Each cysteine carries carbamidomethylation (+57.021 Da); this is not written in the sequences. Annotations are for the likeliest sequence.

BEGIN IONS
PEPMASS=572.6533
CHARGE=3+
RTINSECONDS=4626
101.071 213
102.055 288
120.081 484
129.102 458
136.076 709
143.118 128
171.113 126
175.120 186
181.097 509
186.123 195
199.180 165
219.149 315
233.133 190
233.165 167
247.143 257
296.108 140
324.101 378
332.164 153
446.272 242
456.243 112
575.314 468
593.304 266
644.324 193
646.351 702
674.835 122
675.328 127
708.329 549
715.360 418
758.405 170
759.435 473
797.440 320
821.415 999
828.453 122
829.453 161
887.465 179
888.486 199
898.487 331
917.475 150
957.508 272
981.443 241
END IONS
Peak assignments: 101.071: Q immonium, 102.055: E immonium, 120.081: F immonium, 143.118: a2, 171.113: b2, 175.120: y1, 446.272: y4, 575.314: y5, 646.351: y6, 759.435: y7, 829.453: b8, 957.508: b9
Proposed peptide: LGKPFSQAQLAEAISR, very strong, 99%
Matched intensity: 32% | Cleavages seen: 7 of 15 | Observed mass: 1714.938 Da
Looks chimeric with: YCLDGDFVR (2+), giving 324.101: b2, 593.304: y5, 708.329: y6, 821.415: y7, 981.443: y8

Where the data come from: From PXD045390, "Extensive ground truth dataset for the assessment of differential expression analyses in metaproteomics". Cleaved with trypsin. Instrument = Orbitrap Exploris 480; fragmentation = HCD.